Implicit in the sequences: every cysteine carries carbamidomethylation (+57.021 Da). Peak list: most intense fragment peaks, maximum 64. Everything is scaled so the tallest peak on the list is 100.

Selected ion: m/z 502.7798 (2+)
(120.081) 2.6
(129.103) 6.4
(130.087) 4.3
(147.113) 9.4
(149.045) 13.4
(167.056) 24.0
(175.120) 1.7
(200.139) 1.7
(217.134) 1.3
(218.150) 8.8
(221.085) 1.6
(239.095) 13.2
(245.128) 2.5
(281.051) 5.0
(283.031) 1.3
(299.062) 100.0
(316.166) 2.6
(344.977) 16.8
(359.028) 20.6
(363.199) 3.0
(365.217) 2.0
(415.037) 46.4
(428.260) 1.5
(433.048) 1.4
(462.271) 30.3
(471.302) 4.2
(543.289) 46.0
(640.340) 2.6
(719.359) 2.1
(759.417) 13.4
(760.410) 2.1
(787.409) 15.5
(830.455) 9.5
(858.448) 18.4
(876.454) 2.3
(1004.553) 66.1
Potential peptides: {"SALRDPFAK": 0.99}
Modified residues: none
Chemical formula: C45H73N13O13
Theoretical neutral mass: 1003.5451 Da
Precursor error: -0.0 ppm
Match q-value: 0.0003
Protein match: Serine/arginine repetitive matrix protein 2-like (LOC113508830, A0A7E5X5N9)
Protein's organism: Trichoplusia ni
Residues the ladder does not order: S1-R4
Ions assigned:
- 1004.55: p
- 543.29: b5
- 462.27: y4
- 858.45: b8
- 787.41: b7
- 759.42: a7
- 830.46: a8
- 147.11: y1
- 218.15: y2
- 129.10: y1-H2O
- 130.09: y1-NH3
- 316.17: PFA internal
- 120.08: Imm-F
- 640.34: b6
- 365.22: y3
- 200.14: y2-H2O
- 428.26: b4

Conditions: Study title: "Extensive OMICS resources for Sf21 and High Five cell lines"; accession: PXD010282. Species listed for the study: Spodoptera frugiperda and Trichoplusia ni. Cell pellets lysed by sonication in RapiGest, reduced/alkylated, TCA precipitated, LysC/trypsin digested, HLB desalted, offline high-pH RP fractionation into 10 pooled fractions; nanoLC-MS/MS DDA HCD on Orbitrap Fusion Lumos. Conditions of this sample: strain: High Five; material: cells; extract: tryptic peptides, high pH reversed-phase prefractionated; method: MaxQuant Andromeda peak list, HCD FTMS. The proteins underwent trypsin digestion. Peaks come from MaxQuant's processed lists, in which most multiply charged fragments are given as 1+.